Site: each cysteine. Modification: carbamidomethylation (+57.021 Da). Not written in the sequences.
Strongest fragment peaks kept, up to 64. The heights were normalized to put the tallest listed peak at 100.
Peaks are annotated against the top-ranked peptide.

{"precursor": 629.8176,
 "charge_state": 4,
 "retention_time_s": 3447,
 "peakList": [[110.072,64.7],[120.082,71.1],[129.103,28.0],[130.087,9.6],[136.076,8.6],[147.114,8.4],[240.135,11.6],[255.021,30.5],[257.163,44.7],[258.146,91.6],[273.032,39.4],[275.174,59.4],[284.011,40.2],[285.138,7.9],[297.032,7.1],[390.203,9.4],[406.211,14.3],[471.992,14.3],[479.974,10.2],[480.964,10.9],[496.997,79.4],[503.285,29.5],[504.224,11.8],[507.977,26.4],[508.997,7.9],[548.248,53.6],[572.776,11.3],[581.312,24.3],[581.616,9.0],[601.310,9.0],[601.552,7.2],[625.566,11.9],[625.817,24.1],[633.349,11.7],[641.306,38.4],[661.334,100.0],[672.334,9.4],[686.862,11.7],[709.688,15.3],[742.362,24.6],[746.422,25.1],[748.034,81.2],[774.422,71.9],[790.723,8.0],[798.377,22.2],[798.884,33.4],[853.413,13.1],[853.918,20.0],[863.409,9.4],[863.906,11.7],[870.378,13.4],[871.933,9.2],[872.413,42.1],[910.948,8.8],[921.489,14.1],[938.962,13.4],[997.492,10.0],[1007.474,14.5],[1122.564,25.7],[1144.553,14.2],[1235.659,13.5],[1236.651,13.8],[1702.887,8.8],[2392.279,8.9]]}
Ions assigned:
- 110.072: immonium H
- 120.082: immonium F
- 129.103: y1-H2O
- 130.087: y1-NH3
- 147.114: y1
- 257.163: y2-H2O
- 258.146: y2-NH3
- 275.174: y2
- 285.138: int(HF)
- 390.203: y3
- 406.211: y7++
- 503.285: y4
- 548.248: b4
- 572.776: y10++
- 581.616: y15+++
- 625.566: parent-NH3++++
- 625.817: parent-NH3++++ M+1
- 641.306: y11++
- 661.334: b5
- 686.862: b11++
- 709.688: b18+++
- 746.422: a6
- 748.034: b19+++
- 774.422: b6
- 790.723: b20+++
- 798.377: y14++
- 798.884: y14++ M+1
- 853.413: b14++
- 853.918: b14++ M+1
- 863.409: y15-NH3++
- 863.906: y15-NH3++ M+1
- 871.933: y15++
- 921.489: b7
- 938.962: b16++
- 997.492: y9
- 1007.474: b17++
- 1122.564: b9
- 1144.553: y10
- 1235.659: b10
Possible sequences: {"DRFELIFSNLHFADNGHLDQK": "99%"}
Modified residues: none; Cleavages seen: 14 of 20; Neutral mass: 2515.241 Da; Order not shown by the fragments: D1-E4, S8-N9, A13-D14, N15-G16

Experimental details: Sample origin: Homo sapiens. The protease here was trypsin. Fragmentation by HCD.